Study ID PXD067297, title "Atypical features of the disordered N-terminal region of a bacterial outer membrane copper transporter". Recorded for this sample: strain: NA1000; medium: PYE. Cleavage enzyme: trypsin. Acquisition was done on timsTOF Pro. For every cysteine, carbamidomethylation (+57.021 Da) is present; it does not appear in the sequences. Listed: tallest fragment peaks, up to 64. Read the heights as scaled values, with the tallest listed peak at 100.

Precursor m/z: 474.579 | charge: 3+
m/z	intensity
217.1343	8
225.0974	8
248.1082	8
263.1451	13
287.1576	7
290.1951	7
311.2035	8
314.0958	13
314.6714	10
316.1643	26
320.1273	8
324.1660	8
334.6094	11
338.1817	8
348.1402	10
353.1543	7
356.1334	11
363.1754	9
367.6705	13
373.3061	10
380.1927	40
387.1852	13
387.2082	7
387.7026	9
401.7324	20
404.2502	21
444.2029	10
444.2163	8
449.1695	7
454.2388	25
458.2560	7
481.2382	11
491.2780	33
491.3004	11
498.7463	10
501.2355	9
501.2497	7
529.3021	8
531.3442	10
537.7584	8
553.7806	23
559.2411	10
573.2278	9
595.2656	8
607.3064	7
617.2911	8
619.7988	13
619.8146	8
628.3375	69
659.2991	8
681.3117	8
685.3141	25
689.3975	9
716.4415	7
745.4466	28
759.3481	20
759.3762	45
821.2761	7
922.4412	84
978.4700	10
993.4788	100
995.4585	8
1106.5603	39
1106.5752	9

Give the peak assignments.
225.0974  internal-HS
314.6714  y6++
316.1643  b3
338.1817  internal-HSL
380.1927  y7++
404.2502  y4
491.2780  y5
553.7806  y10++
628.3375  y6
759.3762  y7
922.4412  y8
993.4788  y9
1106.5603  y10

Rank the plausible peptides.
{"IAMIAYMHSLGSK": "99%"}